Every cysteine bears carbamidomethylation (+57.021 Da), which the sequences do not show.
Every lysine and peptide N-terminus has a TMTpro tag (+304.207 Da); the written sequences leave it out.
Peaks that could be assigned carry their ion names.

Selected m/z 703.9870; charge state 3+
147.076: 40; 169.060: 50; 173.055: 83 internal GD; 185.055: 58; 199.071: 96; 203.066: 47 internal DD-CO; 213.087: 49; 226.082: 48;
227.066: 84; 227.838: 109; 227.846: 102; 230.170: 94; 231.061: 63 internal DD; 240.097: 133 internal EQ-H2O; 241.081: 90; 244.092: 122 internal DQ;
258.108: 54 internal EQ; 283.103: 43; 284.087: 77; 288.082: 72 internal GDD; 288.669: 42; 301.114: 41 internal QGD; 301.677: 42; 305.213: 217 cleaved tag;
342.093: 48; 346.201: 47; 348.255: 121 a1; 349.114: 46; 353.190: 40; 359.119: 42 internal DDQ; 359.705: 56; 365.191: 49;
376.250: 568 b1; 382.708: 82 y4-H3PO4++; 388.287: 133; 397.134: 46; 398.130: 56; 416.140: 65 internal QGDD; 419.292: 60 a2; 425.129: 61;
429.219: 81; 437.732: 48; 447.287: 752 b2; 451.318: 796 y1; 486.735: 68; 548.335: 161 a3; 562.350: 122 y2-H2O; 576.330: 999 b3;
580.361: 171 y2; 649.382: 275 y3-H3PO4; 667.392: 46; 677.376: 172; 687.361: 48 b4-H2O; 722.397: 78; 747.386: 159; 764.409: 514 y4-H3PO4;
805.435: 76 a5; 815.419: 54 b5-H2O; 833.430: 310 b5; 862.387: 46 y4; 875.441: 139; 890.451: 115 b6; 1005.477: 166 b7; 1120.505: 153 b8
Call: AAEEQGDDQDS[+79.9663]EK 99%
Chemical formula: C70[13C]14H135N18[15N]4O38P
Calculated monoisotopic mass: 2108.9396 Da
Precursor mass error: -0.2 ppm
Explained intensity: 73%
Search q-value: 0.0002
Species: Homo sapiens
Precursor neutral mass: 2108.939 Da
Stretches of unproven order: E4-Q5, D10-S11

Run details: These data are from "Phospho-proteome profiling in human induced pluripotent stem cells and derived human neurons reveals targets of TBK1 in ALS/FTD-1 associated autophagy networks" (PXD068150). The sample was sourced from Homo sapiens. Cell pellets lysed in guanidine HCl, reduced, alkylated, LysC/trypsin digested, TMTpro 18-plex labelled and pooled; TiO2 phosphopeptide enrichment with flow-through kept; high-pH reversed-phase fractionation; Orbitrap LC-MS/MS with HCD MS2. Conditions of this sample: method: TMTpro 18-plex, Orbitrap HCD MS2. The peptides come from proteins digested with trypsin. Fragmentation by HCD.